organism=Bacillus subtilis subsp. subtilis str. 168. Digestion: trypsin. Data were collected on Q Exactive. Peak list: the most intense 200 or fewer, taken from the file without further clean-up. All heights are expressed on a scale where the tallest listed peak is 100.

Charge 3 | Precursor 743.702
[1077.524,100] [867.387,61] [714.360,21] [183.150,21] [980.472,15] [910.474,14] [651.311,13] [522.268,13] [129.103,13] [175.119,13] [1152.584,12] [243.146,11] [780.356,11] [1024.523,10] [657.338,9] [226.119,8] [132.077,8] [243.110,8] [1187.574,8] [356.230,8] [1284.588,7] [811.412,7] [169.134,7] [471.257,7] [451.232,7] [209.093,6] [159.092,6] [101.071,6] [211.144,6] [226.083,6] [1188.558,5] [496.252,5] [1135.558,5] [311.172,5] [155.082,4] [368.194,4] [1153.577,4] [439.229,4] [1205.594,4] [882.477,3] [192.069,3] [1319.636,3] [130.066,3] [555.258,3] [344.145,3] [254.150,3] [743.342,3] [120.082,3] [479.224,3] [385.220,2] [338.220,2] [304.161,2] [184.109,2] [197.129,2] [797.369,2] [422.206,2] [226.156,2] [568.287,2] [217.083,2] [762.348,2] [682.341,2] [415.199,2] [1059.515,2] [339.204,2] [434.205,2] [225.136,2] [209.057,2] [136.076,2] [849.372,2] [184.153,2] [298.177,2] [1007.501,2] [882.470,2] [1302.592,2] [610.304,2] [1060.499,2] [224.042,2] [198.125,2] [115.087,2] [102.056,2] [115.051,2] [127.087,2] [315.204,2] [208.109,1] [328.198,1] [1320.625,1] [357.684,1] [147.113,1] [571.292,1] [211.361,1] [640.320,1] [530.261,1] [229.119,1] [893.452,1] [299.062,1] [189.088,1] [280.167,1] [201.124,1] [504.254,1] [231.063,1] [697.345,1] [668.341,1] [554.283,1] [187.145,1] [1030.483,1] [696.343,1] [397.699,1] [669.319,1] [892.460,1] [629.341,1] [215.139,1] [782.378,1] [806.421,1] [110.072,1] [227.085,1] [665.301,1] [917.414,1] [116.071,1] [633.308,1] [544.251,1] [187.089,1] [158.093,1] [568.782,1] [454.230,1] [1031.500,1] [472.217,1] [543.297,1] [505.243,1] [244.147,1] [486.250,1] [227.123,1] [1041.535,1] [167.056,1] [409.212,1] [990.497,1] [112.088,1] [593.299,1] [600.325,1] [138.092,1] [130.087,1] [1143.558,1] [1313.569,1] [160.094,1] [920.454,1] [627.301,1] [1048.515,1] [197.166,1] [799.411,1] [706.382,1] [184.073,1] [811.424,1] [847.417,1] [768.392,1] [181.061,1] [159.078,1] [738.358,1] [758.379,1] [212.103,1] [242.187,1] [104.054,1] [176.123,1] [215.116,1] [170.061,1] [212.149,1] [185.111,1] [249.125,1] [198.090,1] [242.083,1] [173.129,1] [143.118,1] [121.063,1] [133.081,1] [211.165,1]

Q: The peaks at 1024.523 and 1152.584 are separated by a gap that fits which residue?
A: The residue matching the gap of 128.061 is glutamine (Q), residue mass 128.059.

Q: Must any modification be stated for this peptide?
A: No modification to report.

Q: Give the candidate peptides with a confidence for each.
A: NKIDWGPVNQPISEEAFER - confident, 99%

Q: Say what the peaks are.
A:
101.071  imm(Q)
102.056  imm(E)
112.088  imm(R-NH3)
120.082  imm(F)
127.087  int. GP-CO
155.082  int. GP
158.093  y_1-NH3
159.092  imm(W)
160.094  imm(W) M+1
169.134  int. PV-CO
173.129  int. IS-CO
175.119  y_1
176.123  y_1 M+1
183.150  int. PI-CO
184.153  int. PI-CO M+1
189.088  int. SE-CO
197.129  int. PV
201.124  int. IS
211.144  int. PI
215.116  int. NQ-CO
217.083  int. SE
225.136  b_2-H2O
226.119  y_3²⁺
229.119  int. ID
242.187  int. KI
243.110  int. NQ
243.146  b_2
244.147  b_2 M+1
254.150  int. GPV
280.167  int. PIS-H2O
298.177  int. PIS
304.161  y_2
311.172  int. PVN
338.220  b_3-H2O
339.204  b_3-NH3
356.230  b_3
357.684  b_6²⁺
368.194  int. GPVN
397.699  b_7-NH3²⁺
415.199  int. IDW
434.205  y_3-NH3
439.229  int. PVNQ
451.232  y_3
454.230  b_4-NH3
471.257  b_4
472.217  int. IDWG
504.254  y_4-H2O
505.243  y_4-NH3
522.268  y_4
530.261  y_9-H2O²⁺
543.297  int. KIDW
568.287  b_10-NH3²⁺
627.301  int. PISEEA
629.341  a_5
651.311  y_5
657.338  b_5
696.343  b_6-H2O
714.360  b_6
758.379  y_13²⁺
762.348  y_6-H2O
780.356  y_6
811.412  b_7
849.372  y_7-H2O
867.387  y_7
893.452  b_8-NH3
910.474  b_8
980.472  y_8
1007.501  b_9-NH3
1024.523  b_9
1059.515  y_9-H2O
1060.499  y_9-NH3
1077.524  y_9
1135.558  b_10-NH3
1152.584  b_10
1187.574  y_10-H2O
1188.558  y_10-NH3
1302.592  y_11-NH3
1319.636  y_11

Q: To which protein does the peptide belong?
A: Phosphoenolpyruvate carboxykinase (ATP) (pckA, P54418), residues 71 to 89.

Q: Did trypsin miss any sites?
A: Number missed: 1, directly after K2.